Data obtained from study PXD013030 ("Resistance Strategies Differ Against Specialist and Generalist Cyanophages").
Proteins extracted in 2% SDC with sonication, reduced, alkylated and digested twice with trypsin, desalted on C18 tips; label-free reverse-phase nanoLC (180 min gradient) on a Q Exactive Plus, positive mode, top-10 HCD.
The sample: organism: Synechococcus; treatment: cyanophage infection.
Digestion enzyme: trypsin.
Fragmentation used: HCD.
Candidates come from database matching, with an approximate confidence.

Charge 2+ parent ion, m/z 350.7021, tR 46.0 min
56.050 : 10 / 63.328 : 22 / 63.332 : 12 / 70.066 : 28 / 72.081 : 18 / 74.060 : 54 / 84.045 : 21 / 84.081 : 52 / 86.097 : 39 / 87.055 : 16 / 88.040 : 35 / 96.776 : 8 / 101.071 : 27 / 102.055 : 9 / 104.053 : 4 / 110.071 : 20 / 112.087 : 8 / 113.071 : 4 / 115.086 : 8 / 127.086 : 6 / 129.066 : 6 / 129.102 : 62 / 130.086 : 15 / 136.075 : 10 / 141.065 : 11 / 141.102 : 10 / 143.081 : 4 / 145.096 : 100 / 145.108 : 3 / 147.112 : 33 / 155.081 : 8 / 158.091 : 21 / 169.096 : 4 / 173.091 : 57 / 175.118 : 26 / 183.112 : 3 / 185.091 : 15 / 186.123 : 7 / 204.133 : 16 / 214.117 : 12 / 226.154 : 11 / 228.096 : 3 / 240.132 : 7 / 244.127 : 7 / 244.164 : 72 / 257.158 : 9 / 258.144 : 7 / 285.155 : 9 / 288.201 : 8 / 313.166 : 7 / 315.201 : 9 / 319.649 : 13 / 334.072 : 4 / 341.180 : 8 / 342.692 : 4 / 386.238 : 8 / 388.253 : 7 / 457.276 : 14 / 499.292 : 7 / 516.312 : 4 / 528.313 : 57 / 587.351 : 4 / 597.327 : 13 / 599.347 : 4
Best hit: TAAAAAPK (prob. 0.99)
Chemical formula: C30H53N9O10; Calculated monoisotopic mass: 699.3915 Da; Error: -2.7 ppm; Share of listed intensity explained: 58%; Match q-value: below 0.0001; Residues whose order the peaks leave open: none
Peak identities:
70.066  imm P
74.060  a1+
84.081  imm K-NH3
115.086  int(AA-CO)
129.102  y1-H2O+
130.086  y1-NH3+
141.102  int(AP-CO)
143.081  int(AA)
145.096  a2+
147.112  y1+
155.081  b2-H2O+
169.096  int(AP)
173.091  b2+
214.117  int(AAA)
226.154  y2-H2O+
240.132  int(AAP)
244.127  b3+
244.164  y2+
285.155  int(AAAA)
315.201  y3+
386.238  y4+
457.276  y5+
528.313  y6+
599.347  y7+